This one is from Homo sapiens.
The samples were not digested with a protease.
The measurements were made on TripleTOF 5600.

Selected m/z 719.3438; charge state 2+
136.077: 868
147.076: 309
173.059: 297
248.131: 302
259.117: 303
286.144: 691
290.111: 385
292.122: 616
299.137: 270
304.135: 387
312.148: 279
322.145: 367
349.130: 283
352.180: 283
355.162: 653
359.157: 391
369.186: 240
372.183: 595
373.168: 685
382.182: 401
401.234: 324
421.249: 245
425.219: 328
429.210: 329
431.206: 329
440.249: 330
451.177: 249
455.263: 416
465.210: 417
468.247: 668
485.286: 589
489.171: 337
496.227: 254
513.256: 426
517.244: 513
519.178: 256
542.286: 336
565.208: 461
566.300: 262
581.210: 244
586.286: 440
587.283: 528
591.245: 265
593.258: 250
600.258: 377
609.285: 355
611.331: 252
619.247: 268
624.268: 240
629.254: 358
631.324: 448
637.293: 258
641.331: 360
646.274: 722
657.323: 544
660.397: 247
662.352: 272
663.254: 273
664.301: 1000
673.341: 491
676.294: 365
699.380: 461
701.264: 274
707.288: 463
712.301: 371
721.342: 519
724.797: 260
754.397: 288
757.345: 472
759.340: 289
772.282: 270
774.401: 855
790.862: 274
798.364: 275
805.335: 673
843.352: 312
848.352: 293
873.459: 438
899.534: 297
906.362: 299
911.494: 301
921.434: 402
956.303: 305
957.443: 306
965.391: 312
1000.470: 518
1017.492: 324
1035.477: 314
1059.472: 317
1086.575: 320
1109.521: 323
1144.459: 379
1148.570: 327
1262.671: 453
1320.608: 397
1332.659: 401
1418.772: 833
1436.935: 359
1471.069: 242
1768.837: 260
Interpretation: GTYQDVGSLNIGDV
ID confidence: confident
Close rivals: -
Modifications: none
Chemical formula: C61H96N16O24
Precursor mass error: -3.7 ppm
Bond coverage: 7 of 13
Protein's organism: Homo sapiens
Peak labels: 774.40 y8 | 873.46 y9 | 322.15 b3 | 664.30 b6 | 921.43 b9 | 1035.48 b10 | 1148.57 b11 | 1320.61 b13 | 699.38 y7-H2O | 304.14 b3-H2O | 646.27 b6-H2O | 136.08 Y immonium